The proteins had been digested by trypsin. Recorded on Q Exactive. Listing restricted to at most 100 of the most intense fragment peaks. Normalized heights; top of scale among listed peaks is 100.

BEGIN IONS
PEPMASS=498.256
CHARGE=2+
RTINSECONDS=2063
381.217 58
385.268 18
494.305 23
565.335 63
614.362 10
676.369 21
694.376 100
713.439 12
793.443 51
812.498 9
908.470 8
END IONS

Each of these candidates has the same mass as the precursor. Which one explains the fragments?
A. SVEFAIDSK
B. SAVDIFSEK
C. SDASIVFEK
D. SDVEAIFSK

D - SDVEAIFSK.

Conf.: almost certain, 99%
Identified fragments:
381.217 → y3
494.305 → y4
565.335 → y5
676.369 → y6-H2O
694.376 → y6
793.443 → y7
908.470 → y8